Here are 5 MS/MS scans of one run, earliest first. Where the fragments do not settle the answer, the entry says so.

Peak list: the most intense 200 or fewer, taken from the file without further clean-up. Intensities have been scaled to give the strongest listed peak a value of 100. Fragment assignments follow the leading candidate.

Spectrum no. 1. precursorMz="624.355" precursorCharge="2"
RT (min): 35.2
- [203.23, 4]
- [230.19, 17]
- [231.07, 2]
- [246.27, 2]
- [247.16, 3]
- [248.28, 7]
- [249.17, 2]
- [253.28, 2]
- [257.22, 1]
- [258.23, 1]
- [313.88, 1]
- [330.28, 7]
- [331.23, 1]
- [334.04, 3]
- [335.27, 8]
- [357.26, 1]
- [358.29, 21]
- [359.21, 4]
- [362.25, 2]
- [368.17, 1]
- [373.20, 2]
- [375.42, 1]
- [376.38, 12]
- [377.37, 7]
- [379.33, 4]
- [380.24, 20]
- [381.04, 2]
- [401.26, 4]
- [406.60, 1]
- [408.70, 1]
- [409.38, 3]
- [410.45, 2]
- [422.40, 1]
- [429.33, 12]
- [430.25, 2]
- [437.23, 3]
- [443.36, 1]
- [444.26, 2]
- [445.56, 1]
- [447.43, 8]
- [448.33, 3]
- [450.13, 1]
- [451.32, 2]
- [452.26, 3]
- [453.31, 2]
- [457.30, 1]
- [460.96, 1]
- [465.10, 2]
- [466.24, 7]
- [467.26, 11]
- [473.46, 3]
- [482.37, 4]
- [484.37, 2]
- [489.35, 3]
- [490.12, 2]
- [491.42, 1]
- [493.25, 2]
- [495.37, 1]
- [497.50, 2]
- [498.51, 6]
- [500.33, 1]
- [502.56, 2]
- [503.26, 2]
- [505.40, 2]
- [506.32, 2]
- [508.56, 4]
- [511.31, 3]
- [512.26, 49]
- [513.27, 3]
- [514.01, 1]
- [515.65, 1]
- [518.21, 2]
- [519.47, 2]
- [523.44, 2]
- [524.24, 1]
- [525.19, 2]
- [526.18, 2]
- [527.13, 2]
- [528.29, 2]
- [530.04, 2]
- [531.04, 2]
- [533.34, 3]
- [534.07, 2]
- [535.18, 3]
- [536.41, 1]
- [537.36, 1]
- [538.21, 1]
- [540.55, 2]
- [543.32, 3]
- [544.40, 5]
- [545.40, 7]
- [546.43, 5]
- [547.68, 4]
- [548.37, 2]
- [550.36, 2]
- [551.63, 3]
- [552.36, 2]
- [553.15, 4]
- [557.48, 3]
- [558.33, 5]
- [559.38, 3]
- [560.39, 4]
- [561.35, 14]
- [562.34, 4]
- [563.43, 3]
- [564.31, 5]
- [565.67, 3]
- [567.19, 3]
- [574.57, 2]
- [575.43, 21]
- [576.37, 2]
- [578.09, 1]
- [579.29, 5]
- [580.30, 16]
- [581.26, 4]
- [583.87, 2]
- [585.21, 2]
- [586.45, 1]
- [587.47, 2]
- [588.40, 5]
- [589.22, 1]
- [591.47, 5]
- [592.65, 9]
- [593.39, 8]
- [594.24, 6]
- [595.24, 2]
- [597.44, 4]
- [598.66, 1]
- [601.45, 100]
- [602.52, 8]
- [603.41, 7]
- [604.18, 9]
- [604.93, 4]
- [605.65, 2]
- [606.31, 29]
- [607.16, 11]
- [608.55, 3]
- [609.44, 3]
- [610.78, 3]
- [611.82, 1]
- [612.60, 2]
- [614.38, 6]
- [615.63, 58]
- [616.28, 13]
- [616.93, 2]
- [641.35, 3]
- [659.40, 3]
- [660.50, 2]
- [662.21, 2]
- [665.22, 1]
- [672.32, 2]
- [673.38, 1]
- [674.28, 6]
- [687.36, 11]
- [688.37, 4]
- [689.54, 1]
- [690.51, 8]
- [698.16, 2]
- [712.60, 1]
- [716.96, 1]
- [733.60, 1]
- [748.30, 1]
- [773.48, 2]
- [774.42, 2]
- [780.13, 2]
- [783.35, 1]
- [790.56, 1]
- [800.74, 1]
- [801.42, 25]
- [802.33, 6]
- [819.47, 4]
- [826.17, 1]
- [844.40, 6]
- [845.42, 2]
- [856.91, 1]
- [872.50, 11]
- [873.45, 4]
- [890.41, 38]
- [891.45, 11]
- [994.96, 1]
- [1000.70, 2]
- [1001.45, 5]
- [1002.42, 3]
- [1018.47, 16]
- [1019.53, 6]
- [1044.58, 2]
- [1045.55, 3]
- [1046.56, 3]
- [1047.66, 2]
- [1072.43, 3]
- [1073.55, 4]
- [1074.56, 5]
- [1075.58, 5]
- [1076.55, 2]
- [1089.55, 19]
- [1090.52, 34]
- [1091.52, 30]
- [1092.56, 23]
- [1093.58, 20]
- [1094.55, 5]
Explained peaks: 615.63 [precursor-H2O 2+] | 890.41 [y6] | 801.42 [b5] | 358.29 [b1] | 561.35 [y3] | 429.33 [b2] | 376.38 [y1] | 687.36 [b4] | 872.50 [b6] | 891.45 [y6 13C] | 690.51 [y4] | 447.43 [y2] | 330.28 [a1] | 802.33 [b5 13C] | 544.40 [y3-NH3] | 558.33 [b3] | 688.37 [b4 13C] | 562.34 [y3 13C] | 819.47 [y5] | 448.33 [y2 13C]
Candidates, best first:
* [+229.1629]-QAT[+27.9949]ENAK[+229.1629]	90%

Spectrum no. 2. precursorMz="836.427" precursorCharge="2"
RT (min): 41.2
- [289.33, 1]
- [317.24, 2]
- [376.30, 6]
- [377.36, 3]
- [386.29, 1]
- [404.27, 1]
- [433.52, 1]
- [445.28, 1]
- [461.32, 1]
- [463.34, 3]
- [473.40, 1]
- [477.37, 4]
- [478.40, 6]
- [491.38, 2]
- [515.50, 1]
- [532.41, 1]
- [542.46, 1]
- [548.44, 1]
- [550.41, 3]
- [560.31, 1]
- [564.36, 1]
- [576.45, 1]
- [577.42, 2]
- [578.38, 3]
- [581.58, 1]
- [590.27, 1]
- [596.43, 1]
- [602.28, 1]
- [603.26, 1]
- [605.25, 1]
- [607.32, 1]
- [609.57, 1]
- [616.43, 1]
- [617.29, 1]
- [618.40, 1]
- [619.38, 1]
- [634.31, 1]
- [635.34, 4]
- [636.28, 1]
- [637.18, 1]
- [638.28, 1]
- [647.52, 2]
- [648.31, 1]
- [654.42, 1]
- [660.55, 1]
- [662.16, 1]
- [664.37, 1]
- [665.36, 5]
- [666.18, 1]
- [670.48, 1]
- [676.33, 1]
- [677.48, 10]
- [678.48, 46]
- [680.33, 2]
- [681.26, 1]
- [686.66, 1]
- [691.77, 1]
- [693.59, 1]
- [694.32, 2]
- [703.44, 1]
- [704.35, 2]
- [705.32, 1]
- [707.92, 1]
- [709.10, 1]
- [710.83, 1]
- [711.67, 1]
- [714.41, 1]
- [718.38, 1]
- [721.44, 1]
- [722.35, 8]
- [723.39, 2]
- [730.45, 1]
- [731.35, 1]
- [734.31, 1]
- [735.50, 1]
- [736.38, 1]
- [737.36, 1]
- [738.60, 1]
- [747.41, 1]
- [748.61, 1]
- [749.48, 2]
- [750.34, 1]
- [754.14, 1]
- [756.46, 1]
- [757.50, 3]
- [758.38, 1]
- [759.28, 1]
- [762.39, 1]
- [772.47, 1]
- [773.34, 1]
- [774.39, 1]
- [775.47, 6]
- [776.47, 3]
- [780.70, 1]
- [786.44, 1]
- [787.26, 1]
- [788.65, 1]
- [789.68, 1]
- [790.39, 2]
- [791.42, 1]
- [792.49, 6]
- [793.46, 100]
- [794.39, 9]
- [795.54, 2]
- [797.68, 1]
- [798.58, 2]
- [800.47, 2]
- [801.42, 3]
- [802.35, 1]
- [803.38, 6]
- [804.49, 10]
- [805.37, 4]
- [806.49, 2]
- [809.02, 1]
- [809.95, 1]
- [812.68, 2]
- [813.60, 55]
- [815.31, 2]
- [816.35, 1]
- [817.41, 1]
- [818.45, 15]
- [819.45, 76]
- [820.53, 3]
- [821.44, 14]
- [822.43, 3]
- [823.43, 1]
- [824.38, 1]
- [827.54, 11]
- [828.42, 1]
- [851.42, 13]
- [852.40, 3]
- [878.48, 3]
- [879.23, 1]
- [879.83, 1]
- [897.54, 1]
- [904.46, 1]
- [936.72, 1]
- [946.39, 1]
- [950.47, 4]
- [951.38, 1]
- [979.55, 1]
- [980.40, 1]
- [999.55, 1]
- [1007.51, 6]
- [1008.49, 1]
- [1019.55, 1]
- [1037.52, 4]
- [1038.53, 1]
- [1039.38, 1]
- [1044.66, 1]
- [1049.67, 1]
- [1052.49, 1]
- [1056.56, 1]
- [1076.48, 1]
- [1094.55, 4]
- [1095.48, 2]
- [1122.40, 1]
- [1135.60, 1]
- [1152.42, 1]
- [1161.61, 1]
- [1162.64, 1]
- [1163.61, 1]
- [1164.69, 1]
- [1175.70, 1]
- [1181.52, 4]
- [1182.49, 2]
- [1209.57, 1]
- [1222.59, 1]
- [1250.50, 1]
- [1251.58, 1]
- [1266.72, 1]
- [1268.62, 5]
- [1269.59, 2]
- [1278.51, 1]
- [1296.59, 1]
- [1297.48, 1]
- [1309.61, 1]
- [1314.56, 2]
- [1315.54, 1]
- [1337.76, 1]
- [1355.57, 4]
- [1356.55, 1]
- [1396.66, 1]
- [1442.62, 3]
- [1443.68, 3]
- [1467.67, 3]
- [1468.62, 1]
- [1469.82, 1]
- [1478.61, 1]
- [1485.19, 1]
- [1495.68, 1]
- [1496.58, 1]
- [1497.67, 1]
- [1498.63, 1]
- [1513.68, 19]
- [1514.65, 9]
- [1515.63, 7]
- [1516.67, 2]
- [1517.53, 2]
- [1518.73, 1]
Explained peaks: no ion series assigned
Candidates, best first: none found

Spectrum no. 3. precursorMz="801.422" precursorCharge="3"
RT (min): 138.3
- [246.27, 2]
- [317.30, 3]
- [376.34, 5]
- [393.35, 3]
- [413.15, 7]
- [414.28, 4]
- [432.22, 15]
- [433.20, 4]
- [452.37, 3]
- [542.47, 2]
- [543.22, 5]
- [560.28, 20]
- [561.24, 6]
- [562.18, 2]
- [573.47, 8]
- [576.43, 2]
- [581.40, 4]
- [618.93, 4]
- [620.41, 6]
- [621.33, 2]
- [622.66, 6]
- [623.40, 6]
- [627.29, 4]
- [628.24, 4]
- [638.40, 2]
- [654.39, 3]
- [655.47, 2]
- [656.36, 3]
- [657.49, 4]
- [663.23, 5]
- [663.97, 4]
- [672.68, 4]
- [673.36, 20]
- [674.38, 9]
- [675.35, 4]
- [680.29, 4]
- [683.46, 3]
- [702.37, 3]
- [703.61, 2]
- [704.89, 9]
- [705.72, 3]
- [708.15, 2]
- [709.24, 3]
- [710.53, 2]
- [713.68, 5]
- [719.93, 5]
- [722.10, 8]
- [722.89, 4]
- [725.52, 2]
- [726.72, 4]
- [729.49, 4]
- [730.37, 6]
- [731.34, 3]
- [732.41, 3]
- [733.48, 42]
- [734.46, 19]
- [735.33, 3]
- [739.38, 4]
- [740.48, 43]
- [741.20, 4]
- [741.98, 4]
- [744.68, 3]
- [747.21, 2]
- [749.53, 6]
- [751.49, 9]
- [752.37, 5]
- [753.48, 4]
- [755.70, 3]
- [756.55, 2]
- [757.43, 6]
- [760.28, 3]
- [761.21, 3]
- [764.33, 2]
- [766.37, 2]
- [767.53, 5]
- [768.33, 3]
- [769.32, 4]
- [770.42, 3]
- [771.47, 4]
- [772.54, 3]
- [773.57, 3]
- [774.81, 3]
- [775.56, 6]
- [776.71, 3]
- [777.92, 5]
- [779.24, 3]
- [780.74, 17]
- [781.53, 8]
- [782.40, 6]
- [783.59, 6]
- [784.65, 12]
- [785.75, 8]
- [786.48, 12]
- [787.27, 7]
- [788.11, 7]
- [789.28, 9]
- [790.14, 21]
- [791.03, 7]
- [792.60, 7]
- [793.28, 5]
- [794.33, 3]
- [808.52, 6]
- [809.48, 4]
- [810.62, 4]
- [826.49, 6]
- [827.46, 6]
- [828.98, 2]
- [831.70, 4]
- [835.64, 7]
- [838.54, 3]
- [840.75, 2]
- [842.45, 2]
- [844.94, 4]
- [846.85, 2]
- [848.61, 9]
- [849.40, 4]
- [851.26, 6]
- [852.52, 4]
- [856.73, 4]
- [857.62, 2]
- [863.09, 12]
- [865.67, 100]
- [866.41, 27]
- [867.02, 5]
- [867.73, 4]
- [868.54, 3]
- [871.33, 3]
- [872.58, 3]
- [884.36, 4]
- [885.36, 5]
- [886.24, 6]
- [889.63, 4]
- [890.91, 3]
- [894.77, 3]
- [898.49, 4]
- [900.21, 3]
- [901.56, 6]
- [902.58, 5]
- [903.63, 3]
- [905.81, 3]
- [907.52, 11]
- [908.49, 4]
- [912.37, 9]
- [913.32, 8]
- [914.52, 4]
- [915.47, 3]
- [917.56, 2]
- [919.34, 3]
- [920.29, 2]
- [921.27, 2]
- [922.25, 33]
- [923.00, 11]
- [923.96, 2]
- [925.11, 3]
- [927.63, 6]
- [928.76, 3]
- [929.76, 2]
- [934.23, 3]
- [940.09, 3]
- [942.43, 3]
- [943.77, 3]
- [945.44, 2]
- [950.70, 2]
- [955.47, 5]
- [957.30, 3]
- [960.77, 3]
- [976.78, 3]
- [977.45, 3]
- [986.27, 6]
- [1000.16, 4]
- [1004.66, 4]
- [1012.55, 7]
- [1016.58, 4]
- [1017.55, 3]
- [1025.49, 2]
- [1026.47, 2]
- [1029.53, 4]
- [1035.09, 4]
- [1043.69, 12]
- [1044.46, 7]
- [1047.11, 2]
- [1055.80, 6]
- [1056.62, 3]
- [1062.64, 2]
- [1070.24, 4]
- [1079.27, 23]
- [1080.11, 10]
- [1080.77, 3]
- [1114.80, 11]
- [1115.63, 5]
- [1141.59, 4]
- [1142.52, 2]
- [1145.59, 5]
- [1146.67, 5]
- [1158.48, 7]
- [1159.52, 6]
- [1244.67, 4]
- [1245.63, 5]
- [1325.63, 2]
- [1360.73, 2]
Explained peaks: 865.67 [b13 2+] | 733.48 [b4] | 922.25 [b14 2+] | 1079.27 [b17 2+] | 673.36 [y6] | 560.28 [y5] | 734.46 [b4 13C] | 432.22 [y4] | 786.48 [y7] | 1043.69 [b16 2+ or y9] | 1114.80 [b18 2+] | 751.49 [y13 2+] | 674.38 [y6 13C] | 573.47 [b8 2+] | 561.24 [y5 13C] | 901.56 [b6] | 620.41 [b3] | 1145.59 [b8] | 433.20 [y4 13C] | 1244.67 [b9] | 1016.58 [b7] | 317.30 [y3] | 393.35 [b1] | 246.27 [y2] | 621.33 [b3 13C]
Candidates, best first:
* [+229.1629]-YVQLPADEVDT[+27.9949]QLLQDAAR	90%

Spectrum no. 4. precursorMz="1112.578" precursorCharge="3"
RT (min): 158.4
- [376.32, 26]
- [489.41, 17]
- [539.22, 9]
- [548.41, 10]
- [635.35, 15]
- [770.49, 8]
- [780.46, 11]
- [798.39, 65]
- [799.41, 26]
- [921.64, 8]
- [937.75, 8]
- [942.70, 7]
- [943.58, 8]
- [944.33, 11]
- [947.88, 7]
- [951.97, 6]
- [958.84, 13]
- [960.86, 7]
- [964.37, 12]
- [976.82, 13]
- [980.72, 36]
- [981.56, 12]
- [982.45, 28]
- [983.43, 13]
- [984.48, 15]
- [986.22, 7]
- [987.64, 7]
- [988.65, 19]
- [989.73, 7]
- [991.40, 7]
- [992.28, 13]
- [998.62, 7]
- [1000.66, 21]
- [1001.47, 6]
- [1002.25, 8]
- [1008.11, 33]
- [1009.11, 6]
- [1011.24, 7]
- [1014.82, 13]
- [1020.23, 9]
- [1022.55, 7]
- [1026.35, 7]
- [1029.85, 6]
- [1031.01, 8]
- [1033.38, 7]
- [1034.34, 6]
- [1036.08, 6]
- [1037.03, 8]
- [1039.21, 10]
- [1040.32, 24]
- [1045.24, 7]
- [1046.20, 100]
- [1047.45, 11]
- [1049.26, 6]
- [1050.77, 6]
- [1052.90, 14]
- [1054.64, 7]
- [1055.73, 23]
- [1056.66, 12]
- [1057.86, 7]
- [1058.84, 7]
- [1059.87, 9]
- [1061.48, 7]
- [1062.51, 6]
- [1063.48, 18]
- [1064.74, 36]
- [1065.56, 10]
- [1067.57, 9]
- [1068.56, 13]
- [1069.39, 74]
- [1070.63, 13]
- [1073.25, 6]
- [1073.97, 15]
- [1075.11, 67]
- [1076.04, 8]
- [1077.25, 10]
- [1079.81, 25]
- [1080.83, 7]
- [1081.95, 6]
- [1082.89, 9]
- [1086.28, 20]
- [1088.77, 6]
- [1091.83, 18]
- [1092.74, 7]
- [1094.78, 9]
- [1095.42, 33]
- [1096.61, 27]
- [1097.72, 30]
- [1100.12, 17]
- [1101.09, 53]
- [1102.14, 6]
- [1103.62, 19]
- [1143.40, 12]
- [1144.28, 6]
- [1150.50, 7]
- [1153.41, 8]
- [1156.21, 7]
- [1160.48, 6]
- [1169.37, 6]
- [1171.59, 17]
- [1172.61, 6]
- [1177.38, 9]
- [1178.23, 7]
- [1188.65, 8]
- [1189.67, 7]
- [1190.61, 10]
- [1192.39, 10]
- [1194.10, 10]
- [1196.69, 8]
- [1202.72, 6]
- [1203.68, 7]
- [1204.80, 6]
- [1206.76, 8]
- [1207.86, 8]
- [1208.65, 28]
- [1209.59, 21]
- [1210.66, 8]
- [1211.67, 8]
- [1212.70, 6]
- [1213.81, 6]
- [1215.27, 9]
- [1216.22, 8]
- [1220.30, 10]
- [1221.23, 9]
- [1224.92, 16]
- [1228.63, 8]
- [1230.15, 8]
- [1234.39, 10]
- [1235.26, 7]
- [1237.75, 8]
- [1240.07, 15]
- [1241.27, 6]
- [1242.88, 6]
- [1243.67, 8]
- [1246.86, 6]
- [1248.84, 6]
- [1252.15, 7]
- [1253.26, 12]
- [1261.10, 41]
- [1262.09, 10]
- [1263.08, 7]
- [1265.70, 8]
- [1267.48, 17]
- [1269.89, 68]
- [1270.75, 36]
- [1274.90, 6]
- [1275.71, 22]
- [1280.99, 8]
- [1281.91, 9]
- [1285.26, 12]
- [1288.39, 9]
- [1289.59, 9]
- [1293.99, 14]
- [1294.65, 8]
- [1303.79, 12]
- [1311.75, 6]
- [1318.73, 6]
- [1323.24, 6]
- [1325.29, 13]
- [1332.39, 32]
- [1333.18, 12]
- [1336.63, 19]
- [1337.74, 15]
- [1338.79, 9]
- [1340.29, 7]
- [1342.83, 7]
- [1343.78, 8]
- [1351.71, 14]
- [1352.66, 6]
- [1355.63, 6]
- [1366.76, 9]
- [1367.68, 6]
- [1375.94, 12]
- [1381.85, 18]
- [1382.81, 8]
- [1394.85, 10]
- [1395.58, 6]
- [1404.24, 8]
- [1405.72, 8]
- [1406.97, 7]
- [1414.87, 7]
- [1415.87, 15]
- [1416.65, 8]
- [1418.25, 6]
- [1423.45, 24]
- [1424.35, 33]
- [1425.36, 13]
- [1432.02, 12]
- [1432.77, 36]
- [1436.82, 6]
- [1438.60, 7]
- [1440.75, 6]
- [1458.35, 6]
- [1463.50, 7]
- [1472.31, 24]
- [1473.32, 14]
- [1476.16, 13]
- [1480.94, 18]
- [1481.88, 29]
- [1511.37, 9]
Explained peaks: 1269.89 [y23-H2O 2+ or b21 2+] | 1064.74 [y19 2+] | 980.72 [b7] | 1208.65 [b9] | 982.45 [b16 2+] | 1079.81 [b8] | 1000.66 [y18 2+] | 1209.59 [b9 13C] | 1336.63 [b10] | 1337.74 [b10 13C] | 780.46 [b5] | 1039.21 [b17 2+] | 1080.83 [b8 13C]
Candidates, best first:
* [+229.1629]-PSTHQISVEQSISLLLNFMIAAYDSEGR	30%
* other	70%

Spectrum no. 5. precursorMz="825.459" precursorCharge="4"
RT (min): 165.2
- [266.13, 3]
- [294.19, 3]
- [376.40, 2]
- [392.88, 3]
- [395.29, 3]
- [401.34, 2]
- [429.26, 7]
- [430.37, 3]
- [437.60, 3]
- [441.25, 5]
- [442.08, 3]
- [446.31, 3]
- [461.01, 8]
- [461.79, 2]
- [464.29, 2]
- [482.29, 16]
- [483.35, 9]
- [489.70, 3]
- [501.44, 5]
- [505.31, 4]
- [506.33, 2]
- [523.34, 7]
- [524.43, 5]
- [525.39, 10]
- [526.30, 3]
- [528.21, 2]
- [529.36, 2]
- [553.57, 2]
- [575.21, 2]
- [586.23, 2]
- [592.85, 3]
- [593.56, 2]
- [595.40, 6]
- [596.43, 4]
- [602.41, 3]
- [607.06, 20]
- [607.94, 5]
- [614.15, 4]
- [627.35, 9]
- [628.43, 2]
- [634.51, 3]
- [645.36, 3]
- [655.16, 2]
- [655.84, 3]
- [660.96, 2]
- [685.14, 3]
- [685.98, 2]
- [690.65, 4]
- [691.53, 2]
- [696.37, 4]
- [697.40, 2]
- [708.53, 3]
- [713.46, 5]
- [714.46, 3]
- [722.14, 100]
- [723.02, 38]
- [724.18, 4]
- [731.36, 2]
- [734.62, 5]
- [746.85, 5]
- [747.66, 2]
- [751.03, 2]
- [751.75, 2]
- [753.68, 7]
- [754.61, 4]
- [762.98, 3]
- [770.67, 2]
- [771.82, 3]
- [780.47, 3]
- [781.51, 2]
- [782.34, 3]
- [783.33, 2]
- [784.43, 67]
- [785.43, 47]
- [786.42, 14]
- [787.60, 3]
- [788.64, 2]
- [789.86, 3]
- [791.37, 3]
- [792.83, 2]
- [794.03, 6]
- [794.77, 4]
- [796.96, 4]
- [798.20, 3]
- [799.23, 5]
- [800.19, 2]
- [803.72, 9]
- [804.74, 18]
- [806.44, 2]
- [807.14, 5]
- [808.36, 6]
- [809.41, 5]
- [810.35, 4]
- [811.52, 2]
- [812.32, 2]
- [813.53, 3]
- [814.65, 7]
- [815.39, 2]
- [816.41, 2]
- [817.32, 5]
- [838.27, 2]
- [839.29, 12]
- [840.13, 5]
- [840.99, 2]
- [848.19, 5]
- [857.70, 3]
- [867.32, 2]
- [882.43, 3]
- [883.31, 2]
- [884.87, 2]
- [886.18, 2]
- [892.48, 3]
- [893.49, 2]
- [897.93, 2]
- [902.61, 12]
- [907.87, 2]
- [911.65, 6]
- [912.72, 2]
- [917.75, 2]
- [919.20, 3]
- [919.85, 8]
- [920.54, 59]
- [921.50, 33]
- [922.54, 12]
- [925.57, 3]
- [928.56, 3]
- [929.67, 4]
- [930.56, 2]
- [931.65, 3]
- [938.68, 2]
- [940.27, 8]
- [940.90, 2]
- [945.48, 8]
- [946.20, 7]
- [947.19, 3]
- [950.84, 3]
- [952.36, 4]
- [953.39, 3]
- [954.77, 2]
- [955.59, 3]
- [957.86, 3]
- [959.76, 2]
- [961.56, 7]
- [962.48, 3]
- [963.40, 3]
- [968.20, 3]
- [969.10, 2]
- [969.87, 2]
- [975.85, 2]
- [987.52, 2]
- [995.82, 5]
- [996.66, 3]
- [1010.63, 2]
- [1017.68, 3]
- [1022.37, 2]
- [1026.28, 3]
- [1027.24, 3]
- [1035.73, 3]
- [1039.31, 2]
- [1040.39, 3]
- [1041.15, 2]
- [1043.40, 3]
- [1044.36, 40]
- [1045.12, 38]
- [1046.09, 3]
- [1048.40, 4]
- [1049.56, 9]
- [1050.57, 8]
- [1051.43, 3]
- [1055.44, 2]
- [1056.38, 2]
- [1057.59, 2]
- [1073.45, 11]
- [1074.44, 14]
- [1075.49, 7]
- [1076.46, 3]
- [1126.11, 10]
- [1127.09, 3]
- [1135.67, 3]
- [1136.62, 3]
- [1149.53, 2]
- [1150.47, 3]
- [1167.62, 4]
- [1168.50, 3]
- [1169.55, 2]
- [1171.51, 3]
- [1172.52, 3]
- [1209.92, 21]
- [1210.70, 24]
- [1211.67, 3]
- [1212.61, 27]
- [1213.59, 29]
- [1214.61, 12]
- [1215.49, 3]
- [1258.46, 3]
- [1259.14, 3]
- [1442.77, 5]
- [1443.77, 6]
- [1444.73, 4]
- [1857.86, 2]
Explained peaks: 722.14 [y13 2+] | 784.43 [b5] | 920.54 [y8] | 1044.36 [y19 2+] | 921.50 [y8 13C] | 1212.61 [b9] | 1209.92 [y22 2+] | 607.06 [b9 2+] | 482.29 [y4] | 902.61 [y8-H2O] | 1073.45 [b18-H2O 2+] | 1126.11 [b19 2+ or y20 2+] | 1049.56 [b8] | 803.72 [y14 2+] | 461.01 [y8 2+] | 1050.57 [b8 13C] | 595.40 [y5] | 501.44 [b3] | 1442.77 [y13] | 708.53 [y6] | 1135.67 [y10]
Candidates, best first:
* [+229.1629]-TVAPWPPAYPPVTSYPPLSQPDLLPIPR	90%

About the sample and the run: The specimen is from Homo sapiens. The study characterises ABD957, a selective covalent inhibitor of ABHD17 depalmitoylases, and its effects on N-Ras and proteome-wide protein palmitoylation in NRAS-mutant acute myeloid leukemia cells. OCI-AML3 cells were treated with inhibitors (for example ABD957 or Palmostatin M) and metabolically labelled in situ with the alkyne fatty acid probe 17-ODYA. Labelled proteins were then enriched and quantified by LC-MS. Experimental condition: strain: OCI-AML3; material: cells. The proteins had been digested by trypsin. Spectra were acquired by CID fragmentation. Fragment masses are of low resolution, good to about 0.5 m/z.